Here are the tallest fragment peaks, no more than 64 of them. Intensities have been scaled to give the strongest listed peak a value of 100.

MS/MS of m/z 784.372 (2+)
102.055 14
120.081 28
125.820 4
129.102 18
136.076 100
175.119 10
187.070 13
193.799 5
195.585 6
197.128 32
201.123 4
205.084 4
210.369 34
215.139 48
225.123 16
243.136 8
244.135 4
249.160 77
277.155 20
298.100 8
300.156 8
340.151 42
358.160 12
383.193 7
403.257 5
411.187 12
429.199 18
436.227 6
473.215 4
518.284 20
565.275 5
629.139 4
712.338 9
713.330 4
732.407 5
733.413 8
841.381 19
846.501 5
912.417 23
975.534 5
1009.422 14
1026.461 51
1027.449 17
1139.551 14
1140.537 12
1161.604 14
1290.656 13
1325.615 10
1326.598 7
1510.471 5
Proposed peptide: EIDALNAEFENFR - 0.99
Modifications: none | Molecular formula: C69H102N18O24 | Explained intensity: 46% | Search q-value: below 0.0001 | From protein: DNA polymerase/3'-5' exonuclease PolX (polX, P94544) | Protein positions: 392-404
Assigned peaks: 175.119 -> y1 +R, 436.227 -> y3 +NF, 565.275 -> y4 +E, 712.338 -> y5 +F, 841.381 -> y6 +E, 912.417 -> y7 +A, 1026.461 -> y8 +N, 1139.551 -> y9 +L, 1325.615 -> y11 +DA, 243.136 -> b2 +EI, 358.160 -> b3 +D, 429.199 -> b4 +A, 1009.422 -> y8-NH3, 225.123 -> b2-H2O, 340.151 -> b3-H2O, 411.187 -> b4-H2O, 102.055 -> a1, 215.139 -> a2, 187.070 -> internal-DA, 300.156 -> internal-IDA, 120.081 -> imm F

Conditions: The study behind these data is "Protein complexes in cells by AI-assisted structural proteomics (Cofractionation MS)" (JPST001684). In terms of species, the sample is from Bacillus subtilis subsp. subtilis str. 168. The sample: strain: 168. Digestion: trypsin. Source instrument: Q Exactive.